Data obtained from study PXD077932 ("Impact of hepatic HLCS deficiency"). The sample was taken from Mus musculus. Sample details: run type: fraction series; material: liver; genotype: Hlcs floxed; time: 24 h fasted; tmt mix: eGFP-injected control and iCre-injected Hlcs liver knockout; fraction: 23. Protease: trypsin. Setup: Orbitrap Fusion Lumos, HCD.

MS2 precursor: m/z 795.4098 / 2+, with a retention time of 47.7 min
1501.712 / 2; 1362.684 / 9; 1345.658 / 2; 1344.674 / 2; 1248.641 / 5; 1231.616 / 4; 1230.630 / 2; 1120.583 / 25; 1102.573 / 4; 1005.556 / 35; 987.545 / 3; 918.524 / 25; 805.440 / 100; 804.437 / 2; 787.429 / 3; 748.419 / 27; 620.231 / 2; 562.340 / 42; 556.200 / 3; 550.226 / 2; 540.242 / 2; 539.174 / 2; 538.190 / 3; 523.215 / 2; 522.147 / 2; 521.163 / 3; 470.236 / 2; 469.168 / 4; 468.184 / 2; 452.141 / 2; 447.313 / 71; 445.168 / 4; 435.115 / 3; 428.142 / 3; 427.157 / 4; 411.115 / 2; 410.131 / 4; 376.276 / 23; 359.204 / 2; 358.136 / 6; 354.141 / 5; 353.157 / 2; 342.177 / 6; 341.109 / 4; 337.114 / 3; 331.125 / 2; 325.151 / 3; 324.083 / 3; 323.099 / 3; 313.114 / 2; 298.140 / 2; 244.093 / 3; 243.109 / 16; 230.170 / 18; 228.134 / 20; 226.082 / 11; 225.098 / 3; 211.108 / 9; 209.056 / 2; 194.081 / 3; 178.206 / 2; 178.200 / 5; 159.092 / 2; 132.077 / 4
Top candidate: VQNQDSLGWDAK[TMT6plex] - 99%
Modifications: a TMT 6/10/11-plex tag on K12; Formula: C66[13C]4H109N18[15N]O23; Calculated monoisotopic mass: 1588.8048 Da; Explained intensity: 83%; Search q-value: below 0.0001
Fragment matches: 159.092: imm(W), 211.108: b2-NH3, 228.134: b2, 230.170: tag ion, 243.109: int QN, 244.093: int QD, 313.114: int QDS-H2O, 325.151: b3-NH3, 331.125: int QDS, 342.177: b3, 358.136: int NQD, 376.276: y1, 445.168: int NQDS, 447.313: y2, 470.236: b4, 562.340: y3, 748.419: y4, 787.429: y5-H2O, 805.440: y5, 918.524: y6, 987.545: y7-H2O, 1005.556: y7, 1102.573: y8-H2O, 1120.583: y8, 1230.630: y9-H2O, 1231.616: y9-NH3, 1248.641: y9, 1344.674: y10-H2O, 1345.658: y10-NH3, 1362.684: y10